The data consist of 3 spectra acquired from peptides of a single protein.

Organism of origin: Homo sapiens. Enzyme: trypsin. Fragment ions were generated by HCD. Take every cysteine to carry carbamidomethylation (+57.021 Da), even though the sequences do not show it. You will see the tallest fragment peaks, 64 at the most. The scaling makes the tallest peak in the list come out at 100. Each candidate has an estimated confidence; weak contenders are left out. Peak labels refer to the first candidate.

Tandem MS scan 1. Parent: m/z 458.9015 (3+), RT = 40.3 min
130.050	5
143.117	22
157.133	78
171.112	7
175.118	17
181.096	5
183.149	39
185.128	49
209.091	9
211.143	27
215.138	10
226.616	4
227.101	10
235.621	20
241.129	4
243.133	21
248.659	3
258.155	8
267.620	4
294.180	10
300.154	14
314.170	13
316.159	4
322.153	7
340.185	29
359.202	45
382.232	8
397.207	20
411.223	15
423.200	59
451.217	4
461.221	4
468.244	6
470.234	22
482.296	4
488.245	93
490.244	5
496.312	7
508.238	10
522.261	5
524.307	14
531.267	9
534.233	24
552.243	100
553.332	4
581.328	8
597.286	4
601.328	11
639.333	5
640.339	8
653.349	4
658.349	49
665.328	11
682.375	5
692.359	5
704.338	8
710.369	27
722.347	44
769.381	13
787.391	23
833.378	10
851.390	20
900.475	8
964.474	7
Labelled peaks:
m/z 143.12: int. GL-CO
m/z 157.13: a2
m/z 171.11: int. GL
m/z 175.12: y1
m/z 183.15: int. PL-CO
m/z 185.13: b2
m/z 209.09: int. EP-H2O
m/z 211.14: int. PL
m/z 215.14: int. LE-CO
m/z 227.10: int. EP
m/z 243.13: int. LE
m/z 258.16: y2-CH4SO
m/z 267.62: y4-H2O++
m/z 300.15: int. LEG
m/z 314.17: b3
m/z 322.15: y2
m/z 340.19: int. LEP
m/z 359.20: y3-CH4SO
m/z 397.21: int. PLEG
m/z 411.22: b4
m/z 423.20: y3
m/z 488.25: y4-CH4SO
m/z 496.31: a5
m/z 522.26: y9-H2O++
m/z 524.31: b5
m/z 531.27: y9++
m/z 534.23: y4-H2O
m/z 552.24: y4
m/z 601.33: y5-CH4SO
m/z 639.33: int. PLEGLE
m/z 653.35: b6
m/z 658.35: y6-CH4SO
m/z 665.33: y5
m/z 682.38: a7
m/z 692.36: b7-H2O
m/z 704.34: y6-H2O
m/z 710.37: b7
m/z 722.35: y6
m/z 787.39: y7-CH4SO
m/z 833.38: y7-H2O
m/z 851.39: y7
m/z 900.48: y8-CH4SO
m/z 964.47: y8
Candidates: {"ALEPLEGLETM[Oxidation]R": "near certain"}

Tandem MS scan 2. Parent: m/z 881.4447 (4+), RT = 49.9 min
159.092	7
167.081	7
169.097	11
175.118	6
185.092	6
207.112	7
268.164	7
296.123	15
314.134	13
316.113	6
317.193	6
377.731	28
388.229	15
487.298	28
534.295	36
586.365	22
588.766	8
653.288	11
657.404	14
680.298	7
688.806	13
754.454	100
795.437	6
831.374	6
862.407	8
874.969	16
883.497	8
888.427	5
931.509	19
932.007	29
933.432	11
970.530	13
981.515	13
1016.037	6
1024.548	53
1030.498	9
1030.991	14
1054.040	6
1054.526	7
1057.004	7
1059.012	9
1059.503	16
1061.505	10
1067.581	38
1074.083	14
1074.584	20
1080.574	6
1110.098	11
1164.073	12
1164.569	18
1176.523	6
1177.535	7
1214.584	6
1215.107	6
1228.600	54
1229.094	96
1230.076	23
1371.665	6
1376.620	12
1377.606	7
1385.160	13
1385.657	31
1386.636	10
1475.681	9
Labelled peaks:
m/z 159.09: immonium W
m/z 167.08: int. PS-H2O
m/z 169.10: int. PA
m/z 175.12: y1
m/z 185.09: int. PS
m/z 207.11: a2
m/z 268.16: int. GPL
m/z 296.12: int. EPS-H2O
m/z 314.13: int. EPS
m/z 316.11: int. DEA
m/z 317.19: y3
m/z 377.73: y8++
m/z 388.23: y4
m/z 487.30: y5
m/z 534.30: y11++
m/z 586.37: y6
m/z 588.77: b10++
m/z 653.29: b11++
m/z 657.40: y7
m/z 680.30: b12-NH3++
m/z 688.81: b12++
m/z 754.45: y8
m/z 831.37: b14++
m/z 862.41: b7
m/z 874.97: y17++
m/z 883.50: y9
m/z 931.51: y18++
m/z 932.01: y18++ iso1
m/z 933.43: b8
m/z 970.53: y10
m/z 1016.04: y19-NH3++
m/z 1024.55: y19++
m/z 1030.50: b17++
m/z 1030.99: b17++ iso1
m/z 1059.01: b18++
m/z 1061.51: b9
m/z 1067.58: y11
m/z 1074.08: y20++
m/z 1074.58: y20++ iso1
m/z 1164.07: b20++
m/z 1164.57: b20++ iso1
m/z 1176.52: b10
m/z 1177.54: b10 iso1
m/z 1228.60: b21++
m/z 1229.09: b21++ iso1
m/z 1376.62: b12
m/z 1385.16: b24++
m/z 1385.66: b24++ iso1
m/z 1475.68: b13
Candidates: {"SFDQRDLAQDEAVWLERGPLEPSEPAVVAAAR": "near certain"}

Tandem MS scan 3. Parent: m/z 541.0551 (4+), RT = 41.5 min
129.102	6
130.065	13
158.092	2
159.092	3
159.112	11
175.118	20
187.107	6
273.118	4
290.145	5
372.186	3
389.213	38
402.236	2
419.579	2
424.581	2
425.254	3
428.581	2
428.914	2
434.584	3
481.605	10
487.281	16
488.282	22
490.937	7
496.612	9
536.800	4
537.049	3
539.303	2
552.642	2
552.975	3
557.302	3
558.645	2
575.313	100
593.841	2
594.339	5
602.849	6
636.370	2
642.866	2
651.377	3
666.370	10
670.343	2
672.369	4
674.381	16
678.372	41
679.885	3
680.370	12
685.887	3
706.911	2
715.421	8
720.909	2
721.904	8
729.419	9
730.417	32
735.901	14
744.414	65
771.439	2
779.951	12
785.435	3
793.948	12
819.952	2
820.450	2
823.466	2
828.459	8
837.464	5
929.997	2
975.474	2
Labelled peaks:
m/z 158.09: y1-NH3
m/z 159.09: immonium W
m/z 159.11: int. VS-CO
m/z 175.12: y1
m/z 187.11: int. VS
m/z 273.12: y2-NH3
m/z 290.15: y2
m/z 372.19: y3-NH3
m/z 389.21: y3
m/z 402.24: b10+++
m/z 434.58: b11+++
m/z 488.28: y4
m/z 496.61: b12+++
m/z 536.80: parent-NH3++++
m/z 537.05: parent-NH3++++ iso1
m/z 557.30: y5-H2O
m/z 558.65: b14+++
m/z 575.31: y5
m/z 593.84: b10-H2O++
m/z 594.34: b10-NH3++
m/z 602.85: b10++
m/z 642.87: b11-NH3++
m/z 651.38: b11++
m/z 674.38: y6
m/z 678.37: y17+++
m/z 735.90: b12-NH3++
m/z 744.41: b12++
m/z 785.44: b13-NH3++
m/z 793.95: b13++
m/z 828.46: b14-H2O++
m/z 837.46: b14++
Candidates: {"KPLRFYVRGSPWVSVVDR": "near certain"}

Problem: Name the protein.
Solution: DNA-3-methyladenine glycosylase (MPG, P29372).

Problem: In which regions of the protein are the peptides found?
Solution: ALEPLEGLETMR (183-194), SFDQRDLAQDEAVWLERGPLEPSEPAVVAAAR (230-261), KPLRFYVRGSPWVSVVDR (273-290).

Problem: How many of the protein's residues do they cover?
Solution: The peptides include 62 of the 298 residues of the protein (21%).